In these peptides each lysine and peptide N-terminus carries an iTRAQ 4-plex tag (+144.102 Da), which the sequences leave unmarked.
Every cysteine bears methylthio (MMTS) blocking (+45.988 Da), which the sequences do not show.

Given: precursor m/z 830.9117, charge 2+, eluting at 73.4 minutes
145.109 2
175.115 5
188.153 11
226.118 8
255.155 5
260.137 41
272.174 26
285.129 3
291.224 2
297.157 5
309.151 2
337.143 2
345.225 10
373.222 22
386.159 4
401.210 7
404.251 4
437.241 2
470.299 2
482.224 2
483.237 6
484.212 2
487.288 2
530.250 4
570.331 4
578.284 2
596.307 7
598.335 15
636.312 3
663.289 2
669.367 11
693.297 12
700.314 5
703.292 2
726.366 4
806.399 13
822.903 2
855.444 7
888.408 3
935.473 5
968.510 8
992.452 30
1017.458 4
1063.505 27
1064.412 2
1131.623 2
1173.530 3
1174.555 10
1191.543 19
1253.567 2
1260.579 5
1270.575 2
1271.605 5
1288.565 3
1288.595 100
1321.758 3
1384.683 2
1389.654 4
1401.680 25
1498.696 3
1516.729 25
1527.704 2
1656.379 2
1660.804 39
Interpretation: DLPQAGEIYEEPR, probability 99%
Precursor error: -8.3 ppm
Matched intensity: 67%
Cleavages seen: 11 of 12
From protein: Uncharacterized protein (DN052_07885, A0A2W1K320)
Position in protein: 170-182
Observed mass: 1659.809 Da
Annotated peaks: 1288.595 [y(11)], 260.137 [b(1)], 992.452 [y(8)], 1063.505 [y(9)], 272.174 [y(2)], 1401.680 [y(12)], 373.222 [b(2)], 1191.543 [y(10)], 598.335 [b(4)], 806.399 [y(6)], 669.367 [b(5)], 345.225 [a(2)], 1174.555 [y(10)-NH3], 968.510 [b(8)], 226.118 [internal PQ], 401.210 [y(3)], 855.444 [b(7)], 1271.605 [y(11)-NH3], 175.115 [y(1)], 530.250 [y(4)], 1389.654 [b(11)], 570.331 [a(4)], 1173.530 [y(10)-H2O], 145.109 [cleaved tag], 1270.575 [y(11)-H2O], 1384.683 [y(12)-NH3]

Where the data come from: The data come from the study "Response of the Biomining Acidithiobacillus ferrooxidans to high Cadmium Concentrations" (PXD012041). The specimen is from Acidithiobacillus ferrooxidans ATCC 53993. Recorded for this sample: strain: ATCC 53993; material: cells; itraq mix: control (114), adapted to 100 mM CdSO4 (115), 60 min shock in 75 mM CdSO4 (116). Proteolysis was carried out with trypsin. Mass spectrometer used: TripleTOF 5600.